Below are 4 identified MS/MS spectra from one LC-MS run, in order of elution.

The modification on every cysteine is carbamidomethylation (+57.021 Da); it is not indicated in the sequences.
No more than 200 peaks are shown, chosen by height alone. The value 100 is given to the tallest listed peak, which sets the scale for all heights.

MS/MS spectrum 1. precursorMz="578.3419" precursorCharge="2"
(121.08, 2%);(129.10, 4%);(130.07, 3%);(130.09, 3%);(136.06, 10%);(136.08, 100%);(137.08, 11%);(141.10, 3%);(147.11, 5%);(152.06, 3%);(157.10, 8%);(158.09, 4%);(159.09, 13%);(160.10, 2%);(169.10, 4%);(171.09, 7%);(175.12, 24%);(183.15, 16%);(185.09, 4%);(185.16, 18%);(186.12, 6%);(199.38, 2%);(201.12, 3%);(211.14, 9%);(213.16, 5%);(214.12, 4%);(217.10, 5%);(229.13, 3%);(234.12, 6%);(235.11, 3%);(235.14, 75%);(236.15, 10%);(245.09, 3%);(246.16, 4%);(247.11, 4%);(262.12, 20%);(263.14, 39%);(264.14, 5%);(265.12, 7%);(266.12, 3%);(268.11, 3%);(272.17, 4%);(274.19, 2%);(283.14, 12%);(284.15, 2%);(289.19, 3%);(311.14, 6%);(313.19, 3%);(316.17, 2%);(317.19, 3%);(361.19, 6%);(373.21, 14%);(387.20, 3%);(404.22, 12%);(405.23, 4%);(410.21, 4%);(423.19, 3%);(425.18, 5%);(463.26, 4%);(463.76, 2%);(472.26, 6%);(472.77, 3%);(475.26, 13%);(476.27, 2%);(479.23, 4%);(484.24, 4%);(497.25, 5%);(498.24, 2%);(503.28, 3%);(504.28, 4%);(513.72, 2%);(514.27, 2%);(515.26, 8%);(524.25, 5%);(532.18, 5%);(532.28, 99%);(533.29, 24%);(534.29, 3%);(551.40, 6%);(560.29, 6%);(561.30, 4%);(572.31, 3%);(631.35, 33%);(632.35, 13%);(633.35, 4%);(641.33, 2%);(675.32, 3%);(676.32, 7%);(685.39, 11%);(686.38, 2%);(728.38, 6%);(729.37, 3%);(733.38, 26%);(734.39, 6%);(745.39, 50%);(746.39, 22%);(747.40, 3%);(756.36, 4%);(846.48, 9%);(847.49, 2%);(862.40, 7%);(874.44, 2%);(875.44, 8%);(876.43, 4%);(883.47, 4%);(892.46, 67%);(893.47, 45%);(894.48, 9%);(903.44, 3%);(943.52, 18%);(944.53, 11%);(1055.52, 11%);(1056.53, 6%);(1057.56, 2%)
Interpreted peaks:
ion	m/z
y1	175.12
y2	274.19
y4	504.28
y5	632.35
y6	733.38
y7	846.48
y8	943.52
y8^2+	472.26
b2	213.16
y1-NH3	158.09
y8-H2O^2+	463.26
a2	185.16
y8^2+ M+1	472.77
y5 M+1	633.35
y7 M+1	847.49
y8 M+1	944.53
Interpretation: LVPLTQTEVR (confidence 90%)
Calculated mass: 1154.6659 Da | Protein's organism: Cupriavidus metallidurans
Probable co-eluting peptide: VYFNVGAGTAR, 2+, precursor 577.80. Ions: y2 246.16, b2 263.14, y4 404.22, b3 410.21, y5 475.26, b4 524.25, y6 532.28, y7 631.35, y8 745.39, y9 892.46

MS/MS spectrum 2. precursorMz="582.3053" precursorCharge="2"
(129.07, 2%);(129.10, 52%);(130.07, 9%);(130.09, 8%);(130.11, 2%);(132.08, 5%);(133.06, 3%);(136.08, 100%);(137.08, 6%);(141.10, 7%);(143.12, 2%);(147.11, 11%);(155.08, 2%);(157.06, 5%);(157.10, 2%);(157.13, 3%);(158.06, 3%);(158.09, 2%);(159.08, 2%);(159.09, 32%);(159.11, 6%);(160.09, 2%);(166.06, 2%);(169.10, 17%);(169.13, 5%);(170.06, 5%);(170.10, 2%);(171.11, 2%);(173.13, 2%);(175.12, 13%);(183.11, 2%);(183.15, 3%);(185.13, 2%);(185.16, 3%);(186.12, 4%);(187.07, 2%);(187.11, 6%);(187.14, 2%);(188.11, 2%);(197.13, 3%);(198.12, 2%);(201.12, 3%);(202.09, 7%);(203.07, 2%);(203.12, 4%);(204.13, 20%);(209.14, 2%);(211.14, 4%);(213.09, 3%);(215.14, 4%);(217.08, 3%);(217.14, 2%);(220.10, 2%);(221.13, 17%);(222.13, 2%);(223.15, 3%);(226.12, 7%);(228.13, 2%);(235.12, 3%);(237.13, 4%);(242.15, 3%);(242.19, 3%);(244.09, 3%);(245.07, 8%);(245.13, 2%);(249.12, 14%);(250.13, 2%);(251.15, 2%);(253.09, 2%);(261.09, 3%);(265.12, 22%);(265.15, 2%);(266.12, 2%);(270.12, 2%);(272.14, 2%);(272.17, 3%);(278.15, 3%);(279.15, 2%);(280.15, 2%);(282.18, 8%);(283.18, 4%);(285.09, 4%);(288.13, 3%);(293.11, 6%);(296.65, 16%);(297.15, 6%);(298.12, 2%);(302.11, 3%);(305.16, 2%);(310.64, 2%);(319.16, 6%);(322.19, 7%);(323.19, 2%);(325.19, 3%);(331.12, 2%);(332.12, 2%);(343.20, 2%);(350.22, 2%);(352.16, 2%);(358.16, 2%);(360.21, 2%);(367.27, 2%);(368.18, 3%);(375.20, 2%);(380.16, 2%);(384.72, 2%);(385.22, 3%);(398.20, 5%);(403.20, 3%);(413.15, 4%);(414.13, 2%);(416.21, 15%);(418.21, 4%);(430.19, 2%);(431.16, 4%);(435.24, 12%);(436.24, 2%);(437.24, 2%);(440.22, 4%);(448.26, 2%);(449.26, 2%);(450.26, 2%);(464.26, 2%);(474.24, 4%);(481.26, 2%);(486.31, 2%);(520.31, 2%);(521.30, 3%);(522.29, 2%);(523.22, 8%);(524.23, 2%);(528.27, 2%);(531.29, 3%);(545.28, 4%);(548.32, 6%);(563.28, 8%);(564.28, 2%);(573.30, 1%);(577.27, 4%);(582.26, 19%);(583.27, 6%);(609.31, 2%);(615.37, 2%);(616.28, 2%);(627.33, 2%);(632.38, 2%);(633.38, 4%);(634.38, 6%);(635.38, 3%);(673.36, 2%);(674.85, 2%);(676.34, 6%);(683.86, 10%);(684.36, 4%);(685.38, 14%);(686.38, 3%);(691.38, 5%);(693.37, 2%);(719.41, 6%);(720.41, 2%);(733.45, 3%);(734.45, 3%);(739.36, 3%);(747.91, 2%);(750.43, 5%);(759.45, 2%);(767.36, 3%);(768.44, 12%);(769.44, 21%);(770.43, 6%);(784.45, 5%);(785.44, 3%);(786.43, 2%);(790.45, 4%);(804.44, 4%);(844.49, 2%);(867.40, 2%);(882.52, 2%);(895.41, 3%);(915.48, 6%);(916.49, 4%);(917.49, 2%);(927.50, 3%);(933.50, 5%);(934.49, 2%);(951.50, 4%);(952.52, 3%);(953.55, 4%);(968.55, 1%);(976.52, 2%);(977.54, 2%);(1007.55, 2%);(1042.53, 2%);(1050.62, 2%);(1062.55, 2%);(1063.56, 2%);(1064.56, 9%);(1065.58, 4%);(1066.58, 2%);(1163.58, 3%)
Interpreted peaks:
ion	m/z
y1	175.12
y3	435.24
y4	548.32
y5	685.38
y5^2+	343.20
y6	784.45
y7	915.48
y8	1062.55
b2	249.12
b3	380.16
b5	616.28
y1-NH3	158.09
y3-NH3	418.21
y4-NH3	531.29
a2	221.13
precursor-H2O^2+	573.30
internal VHI	350.22
internal MVH	368.18
immonium Y	136.08
immonium Y M+1	137.08
a2 M+1	222.13
b2 M+1	250.13
y3 M+1	436.24
y5 M+1	686.38
y7 M+1	916.49
y7 M+2	917.49
y8 M+1	1063.56
Interpretation: TFMVHIPYR (confidence 99%)
Calculated mass: 1162.5957 Da | Protein's organism: Cupriavidus metallidurans

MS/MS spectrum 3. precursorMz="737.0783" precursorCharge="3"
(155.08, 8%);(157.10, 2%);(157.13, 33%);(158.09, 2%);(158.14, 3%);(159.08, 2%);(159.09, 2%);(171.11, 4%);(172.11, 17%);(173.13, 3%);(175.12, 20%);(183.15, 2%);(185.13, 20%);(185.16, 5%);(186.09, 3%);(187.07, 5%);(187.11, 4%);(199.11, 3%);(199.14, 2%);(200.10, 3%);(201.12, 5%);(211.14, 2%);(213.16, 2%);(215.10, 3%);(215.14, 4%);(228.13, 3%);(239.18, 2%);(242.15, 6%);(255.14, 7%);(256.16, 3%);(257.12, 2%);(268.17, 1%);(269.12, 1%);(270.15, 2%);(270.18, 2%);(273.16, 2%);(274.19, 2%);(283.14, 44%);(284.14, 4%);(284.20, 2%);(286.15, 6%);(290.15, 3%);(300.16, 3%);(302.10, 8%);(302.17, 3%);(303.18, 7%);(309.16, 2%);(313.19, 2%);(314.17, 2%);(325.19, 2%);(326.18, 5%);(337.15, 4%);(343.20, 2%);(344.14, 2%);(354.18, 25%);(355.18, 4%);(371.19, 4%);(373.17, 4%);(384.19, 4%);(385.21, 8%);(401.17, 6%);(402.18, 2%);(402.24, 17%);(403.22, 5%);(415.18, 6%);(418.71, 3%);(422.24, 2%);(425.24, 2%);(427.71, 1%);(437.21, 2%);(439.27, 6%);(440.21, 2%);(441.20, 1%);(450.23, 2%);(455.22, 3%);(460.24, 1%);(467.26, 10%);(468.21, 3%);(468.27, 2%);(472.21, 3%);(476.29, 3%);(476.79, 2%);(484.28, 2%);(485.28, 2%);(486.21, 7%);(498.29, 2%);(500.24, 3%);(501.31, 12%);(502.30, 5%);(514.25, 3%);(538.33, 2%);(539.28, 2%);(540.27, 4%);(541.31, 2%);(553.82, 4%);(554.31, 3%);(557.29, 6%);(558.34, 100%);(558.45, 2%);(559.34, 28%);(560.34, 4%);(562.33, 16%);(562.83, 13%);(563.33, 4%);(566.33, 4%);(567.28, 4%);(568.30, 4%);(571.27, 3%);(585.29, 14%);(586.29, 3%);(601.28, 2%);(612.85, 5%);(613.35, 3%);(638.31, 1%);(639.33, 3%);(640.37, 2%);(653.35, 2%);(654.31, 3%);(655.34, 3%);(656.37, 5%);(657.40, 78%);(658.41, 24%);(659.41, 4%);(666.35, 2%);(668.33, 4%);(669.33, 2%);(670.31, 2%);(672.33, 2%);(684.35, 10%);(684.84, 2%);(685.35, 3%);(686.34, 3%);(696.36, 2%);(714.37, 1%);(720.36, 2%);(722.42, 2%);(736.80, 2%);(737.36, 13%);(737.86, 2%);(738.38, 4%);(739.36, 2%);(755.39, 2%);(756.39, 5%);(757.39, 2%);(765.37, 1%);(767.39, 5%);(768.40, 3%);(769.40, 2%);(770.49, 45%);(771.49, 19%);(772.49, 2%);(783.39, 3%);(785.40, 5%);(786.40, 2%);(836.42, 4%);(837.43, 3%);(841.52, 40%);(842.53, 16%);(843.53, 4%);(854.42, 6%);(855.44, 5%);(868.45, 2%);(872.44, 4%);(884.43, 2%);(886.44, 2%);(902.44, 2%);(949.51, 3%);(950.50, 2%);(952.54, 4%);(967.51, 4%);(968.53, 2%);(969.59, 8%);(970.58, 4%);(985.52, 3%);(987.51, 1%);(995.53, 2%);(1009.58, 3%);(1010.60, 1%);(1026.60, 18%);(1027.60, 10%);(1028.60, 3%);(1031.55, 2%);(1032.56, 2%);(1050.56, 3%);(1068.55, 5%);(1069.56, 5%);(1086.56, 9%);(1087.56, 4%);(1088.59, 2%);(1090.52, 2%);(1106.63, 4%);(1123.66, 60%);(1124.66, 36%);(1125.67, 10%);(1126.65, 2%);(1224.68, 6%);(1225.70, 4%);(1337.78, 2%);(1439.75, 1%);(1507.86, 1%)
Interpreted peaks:
ion	m/z
y1	175.12
y2	303.18
y3	402.24
y4	501.31
y5	558.34
y6	657.40
y7	770.49
y8	841.52
y9	969.59
y10	1026.60
y11	1123.66
y11^2+	562.33
y12^2+	612.85
y13	1337.78
b2	185.13
b3	242.15
b4	371.19
b6	585.29
b7	684.35
b8	785.40
b9	872.44
b10	985.52
b11	1086.56
y1-NH3	158.09
y2-NH3	286.15
y5-NH3	541.31
y10-NH3	1009.58
y11-NH3	1106.63
y11-NH3^2+	553.82
y15-H2O	1507.86
b5-H2O	468.21
b6-H2O	567.28
b8-H2O	767.39
b9-H2O	854.42
b10-H2O	967.51
b11-H2O	1068.55
a2	157.13
a4	343.20
a6	557.29
internal PG	155.08
internal VG	157.10
internal GE-CO	159.08
internal LG	171.11
internal QA-CO	172.11
internal VT-CO	173.13
internal LV-CO	185.16
internal GQ	186.09
internal GE	187.07
internal DV-CO	187.11
internal TP	199.11
internal VV	199.14
internal QA	200.10
internal VT	201.12
internal LV	213.16
internal DV	215.10
internal LT	215.14
internal VQ	228.13
internal VGV	256.16
internal GQA	257.12
internal LVG	270.18
internal PGQ	283.14
internal ALV	284.20
internal LGE	300.16
internal GED	302.10
internal TSL	302.17
internal QAL	313.19
internal DVV	314.17
internal EDV	344.14
internal PGQA	354.18
internal TPGQ	384.19
internal GEDV	401.17
internal LGED	415.18
internal PGQAL	467.26
internal PGQALV	566.33
a2 M+1	158.14
internal PGQ M+1	284.14
internal PGQA M+1	355.18
y5 M+1	559.34
y5 M+2	560.34
y11^2+ M+1	562.83
y11^2+ M+2	563.33
b6 M+1	586.29
y12^2+ M+1	613.35
y6 M+1	658.41
y6 M+2	659.41
b7 M+1	685.35
b8-H2O M+1	768.40
b8-H2O M+2	769.40
y7 M+1	771.49
y7 M+2	772.49
b8 M+1	786.40
y8 M+1	842.53
y8 M+2	843.53
y10 M+1	1027.60
y10 M+2	1028.60
b11-H2O M+1	1069.56
b11 M+1	1087.56
y11 M+1	1124.66
y11 M+2	1125.67
Interpretation: ALGEDVVTSLTPGQALVGVVQR (confidence 99%)
Calculated mass: 2208.2114 Da | Protein's organism: Cupriavidus metallidurans

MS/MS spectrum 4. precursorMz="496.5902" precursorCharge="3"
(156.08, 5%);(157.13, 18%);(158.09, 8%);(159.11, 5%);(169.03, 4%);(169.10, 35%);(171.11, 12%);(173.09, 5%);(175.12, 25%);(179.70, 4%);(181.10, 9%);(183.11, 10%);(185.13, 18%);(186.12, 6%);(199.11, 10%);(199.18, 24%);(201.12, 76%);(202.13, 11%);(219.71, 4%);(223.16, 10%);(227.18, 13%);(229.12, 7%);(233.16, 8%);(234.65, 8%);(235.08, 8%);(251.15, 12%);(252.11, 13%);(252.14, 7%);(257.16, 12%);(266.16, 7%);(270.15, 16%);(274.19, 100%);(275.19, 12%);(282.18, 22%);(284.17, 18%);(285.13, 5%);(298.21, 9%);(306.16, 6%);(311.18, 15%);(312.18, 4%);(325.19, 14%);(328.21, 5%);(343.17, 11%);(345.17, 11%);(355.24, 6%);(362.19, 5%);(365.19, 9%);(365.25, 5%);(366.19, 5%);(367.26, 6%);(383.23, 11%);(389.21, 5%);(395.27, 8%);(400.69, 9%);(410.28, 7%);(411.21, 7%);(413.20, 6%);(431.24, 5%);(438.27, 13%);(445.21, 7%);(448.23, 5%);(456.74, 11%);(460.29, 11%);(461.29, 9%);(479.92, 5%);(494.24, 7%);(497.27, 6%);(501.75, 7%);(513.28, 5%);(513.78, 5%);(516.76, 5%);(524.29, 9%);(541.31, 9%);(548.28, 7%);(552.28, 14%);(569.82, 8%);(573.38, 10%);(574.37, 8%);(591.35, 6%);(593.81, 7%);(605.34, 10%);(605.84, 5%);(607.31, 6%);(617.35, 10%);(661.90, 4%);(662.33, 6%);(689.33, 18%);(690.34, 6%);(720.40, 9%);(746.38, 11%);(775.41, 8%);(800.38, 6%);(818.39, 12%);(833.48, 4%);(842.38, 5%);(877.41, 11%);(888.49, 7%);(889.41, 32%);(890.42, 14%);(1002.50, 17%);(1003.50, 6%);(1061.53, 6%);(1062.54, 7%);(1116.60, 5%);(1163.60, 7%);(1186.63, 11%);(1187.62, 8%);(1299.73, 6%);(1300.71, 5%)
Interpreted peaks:
ion	m/z
y2	284.17
y3	431.24
y5	617.35
y6	746.38
y7	877.41
y9	1061.53
b2	229.12
y2-H2O	266.16
y4-NH3	513.28
b12-H2O^2+	662.33
a2	201.12
a2 M+1	202.13
y9 M+1	1062.54
Interpretation: DLPTALMESVFHK (confidence 90%)
Calculated mass: 1486.7490 Da | Protein's organism: Cupriavidus metallidurans

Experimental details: The sample originates from Cupriavidus metallidurans CH34. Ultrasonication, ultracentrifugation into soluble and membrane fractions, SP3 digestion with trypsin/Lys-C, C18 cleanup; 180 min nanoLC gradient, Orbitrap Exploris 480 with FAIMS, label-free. The sample: medium: Tris-buffered mineral salt medium with sodium gluconate. The protease used was trypsin. How were the spectra acquired? On Orbitrap Exploris 480, using HCD.